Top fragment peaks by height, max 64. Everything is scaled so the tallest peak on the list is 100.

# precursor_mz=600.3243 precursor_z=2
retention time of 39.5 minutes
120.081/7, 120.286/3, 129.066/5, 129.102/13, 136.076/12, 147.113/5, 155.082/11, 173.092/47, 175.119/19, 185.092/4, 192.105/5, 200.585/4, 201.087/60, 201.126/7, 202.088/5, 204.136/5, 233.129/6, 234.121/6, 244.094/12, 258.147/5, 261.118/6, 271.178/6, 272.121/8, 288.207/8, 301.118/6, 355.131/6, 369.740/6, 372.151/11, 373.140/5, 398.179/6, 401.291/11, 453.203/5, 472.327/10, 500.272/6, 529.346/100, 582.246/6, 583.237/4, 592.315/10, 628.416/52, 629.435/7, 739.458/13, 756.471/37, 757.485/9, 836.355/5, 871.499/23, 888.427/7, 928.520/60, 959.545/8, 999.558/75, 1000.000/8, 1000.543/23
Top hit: AEAGDQVGALIR (firm)
PTMs: none | Elemental formula: C50H86N16O18 | Measured neutral mass: 1198.634 Da | Stretches of unproven order: A1-E2
Marked peaks: [(129.07, "internal-AG"), (173.09, "a2"), (175.12, "y1"), (201.09, "b2"), (244.09, "internal-DQ"), (271.18, "y2-NH3"), (272.12, "b3"), (288.21, "y2"), (372.15, "internal-AGDQ"), (401.29, "y3"), (472.33, "y4"), (529.35, "y5"), (628.42, "y6"), (756.47, "y7"), (871.50, "y8"), (928.52, "y9"), (999.56, "y10")]

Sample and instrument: Trophosome proteins extracted, separated by SDS-PAGE, in-gel trypsin digested; LC-MS/MS on LTQ Orbitrap; Mascot search against host and symbiont databases, emPAI quantitation. Experimental condition: organism: Paraescarpia echinospica with endosymbiont; material: trophosome; setting: deep-sea cold seep. Digestion was done with trypsin. Recorded on LTQ Orbitrap.